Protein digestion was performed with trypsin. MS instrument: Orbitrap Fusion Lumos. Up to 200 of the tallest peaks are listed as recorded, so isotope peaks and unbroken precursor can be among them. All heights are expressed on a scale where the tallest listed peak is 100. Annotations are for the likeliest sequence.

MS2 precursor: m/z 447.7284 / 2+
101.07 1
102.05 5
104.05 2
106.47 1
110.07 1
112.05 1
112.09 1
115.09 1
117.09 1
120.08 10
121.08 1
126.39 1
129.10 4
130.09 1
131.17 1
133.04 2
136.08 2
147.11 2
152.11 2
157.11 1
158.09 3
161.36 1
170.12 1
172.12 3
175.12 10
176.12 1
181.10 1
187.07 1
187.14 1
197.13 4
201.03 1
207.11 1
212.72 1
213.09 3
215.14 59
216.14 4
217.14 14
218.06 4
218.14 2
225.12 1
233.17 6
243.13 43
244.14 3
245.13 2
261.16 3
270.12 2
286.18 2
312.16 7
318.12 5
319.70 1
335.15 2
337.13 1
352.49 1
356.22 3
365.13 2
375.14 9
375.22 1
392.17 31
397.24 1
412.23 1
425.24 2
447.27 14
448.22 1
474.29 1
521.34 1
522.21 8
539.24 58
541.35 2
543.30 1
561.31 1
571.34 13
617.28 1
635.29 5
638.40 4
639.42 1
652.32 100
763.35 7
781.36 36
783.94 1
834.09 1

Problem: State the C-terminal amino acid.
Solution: Arginine (R)

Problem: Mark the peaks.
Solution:
- 175.12: y(1) +R
- 335.15: y(2) +C[Carbamidomethyl]
- 392.17: y(3) +G
- 539.24: y(4) +F
- 270.12: y(4)^2+
- 652.32: y(5) +L
- 781.36: y(6) +E
- 243.13: b(2) +LE
- 356.22: b(3) +L
- 157.11: y(1)-18
- 158.09: y(1)-17
- 318.12: y(2)-17
- 375.14: y(3)-17
- 522.21: y(4)-17
- 635.29: y(5)-17
- 763.35: y(6)-18
- 225.12: b(2)-18
- 215.14: a(2)
- 218.06: int. GC[Carbamidomethyl]
- 233.17: int. LF-28
- 261.16: int. LF
- 365.13: int. FGC[Carbamidomethyl]
- 102.05: imm(E)
- 112.09: imm(R-17)
- 120.08: imm(F)
- 133.04: imm(C(cam))
- 121.08: imm(F) M+1
- 176.12: y(1) M+1
- 216.14: a(2) M+1
- 244.14: b(2) M+1

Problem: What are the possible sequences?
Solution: LELFGC[Carbamidomethyl]R - firm, 99%

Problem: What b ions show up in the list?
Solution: b2 and b3.

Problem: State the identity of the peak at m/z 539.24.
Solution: You are looking at y(4) at m/z 539.24, which corresponds to the last 4 residues (FGCR), charge 1+.

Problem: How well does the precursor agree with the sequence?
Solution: The calculated m/z is 447.7287, so the error is -0.8 ppm.

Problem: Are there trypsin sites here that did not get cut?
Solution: None present.